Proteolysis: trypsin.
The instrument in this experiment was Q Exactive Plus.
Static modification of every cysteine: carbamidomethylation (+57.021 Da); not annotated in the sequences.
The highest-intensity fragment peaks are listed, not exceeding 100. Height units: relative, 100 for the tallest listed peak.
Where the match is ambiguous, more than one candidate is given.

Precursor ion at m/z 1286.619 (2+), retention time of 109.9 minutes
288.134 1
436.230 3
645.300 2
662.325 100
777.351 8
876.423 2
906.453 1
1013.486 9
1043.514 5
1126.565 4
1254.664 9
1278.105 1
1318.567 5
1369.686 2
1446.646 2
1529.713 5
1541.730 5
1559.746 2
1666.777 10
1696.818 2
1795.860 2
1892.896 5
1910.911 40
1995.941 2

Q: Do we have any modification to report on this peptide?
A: No.

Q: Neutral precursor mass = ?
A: 2571.223 Da, where the mass equals 2 times (m/z − 1.00728).

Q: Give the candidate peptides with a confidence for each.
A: GTFASLSELHCDKLHVDPENFR - high, 99%

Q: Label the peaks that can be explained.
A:
mz,ion
436.230,y3
662.325,y5
777.351,y6
876.423,y7
1013.486,y8
1126.565,y9
1254.664,y10
1369.686,y11
1529.713,y12
1666.777,y13
1995.941,y16
906.453,b9
1043.514,b10
1318.567,b12
1446.646,b13
1559.746,b14
1696.818,b15
1795.860,b16
1910.911,b17
645.300,y5-NH3
288.134,b3-H2O
1541.730,b14-H2O
1892.896,b17-H2O
1278.105,prec-NH3²⁺

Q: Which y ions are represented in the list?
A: y3, y5, y6, y7, y8, y9, y10, y11, y12, y13 and y16.

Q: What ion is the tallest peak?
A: The ion y5 accounts for m/z 662.325: the last 5 residues (PENFR), charge 1+.